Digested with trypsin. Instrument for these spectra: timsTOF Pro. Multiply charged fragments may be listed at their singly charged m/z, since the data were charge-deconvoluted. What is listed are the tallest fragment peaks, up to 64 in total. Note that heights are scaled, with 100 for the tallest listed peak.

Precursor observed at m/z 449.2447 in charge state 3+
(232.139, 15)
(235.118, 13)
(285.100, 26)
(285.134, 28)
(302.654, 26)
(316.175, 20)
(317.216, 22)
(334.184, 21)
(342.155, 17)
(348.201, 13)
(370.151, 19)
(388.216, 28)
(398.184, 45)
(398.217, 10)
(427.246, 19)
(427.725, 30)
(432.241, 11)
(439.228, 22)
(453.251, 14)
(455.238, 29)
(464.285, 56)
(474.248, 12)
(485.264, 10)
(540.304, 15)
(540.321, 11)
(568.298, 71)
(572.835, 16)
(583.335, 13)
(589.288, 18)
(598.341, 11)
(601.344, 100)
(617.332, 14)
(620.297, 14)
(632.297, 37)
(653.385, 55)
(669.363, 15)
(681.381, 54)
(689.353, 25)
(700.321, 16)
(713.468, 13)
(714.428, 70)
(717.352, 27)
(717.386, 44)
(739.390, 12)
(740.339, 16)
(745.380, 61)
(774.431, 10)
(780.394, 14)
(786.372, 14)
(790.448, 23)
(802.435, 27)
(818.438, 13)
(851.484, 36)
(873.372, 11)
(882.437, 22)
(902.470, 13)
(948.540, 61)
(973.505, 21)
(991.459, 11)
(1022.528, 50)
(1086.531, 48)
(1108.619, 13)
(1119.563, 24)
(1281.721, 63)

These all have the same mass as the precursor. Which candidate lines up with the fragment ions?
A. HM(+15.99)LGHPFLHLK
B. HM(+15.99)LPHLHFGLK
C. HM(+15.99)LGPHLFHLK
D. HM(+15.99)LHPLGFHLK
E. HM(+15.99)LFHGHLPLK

B: HM(+15.99)LPHLHFGLK.

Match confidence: 98%
Marked peaks: [(601.34, "y5"), (568.30, "b5-64"), (714.43, "y6"), (745.38, "b6"), (948.54, "y8"), (464.29, "y4"), (681.38, "b6-64"), (1022.53, "b9-64"), (1086.53, "b9"), (398.18, "b3"), (717.39, "a6"), (632.30, "b5"), (851.48, "y7"), (455.24, "int(LHFG)"), (285.10, "b2"), (689.35, "int(PHLHFG)"), (882.44, "b7"), (317.22, "y3"), (334.18, "b3-64"), (342.16, "int(HFG)"), (348.20, "int(LPH)"), (818.44, "b7-64"), (398.22, "int(LHF)"), (485.26, "int(PHLH)")]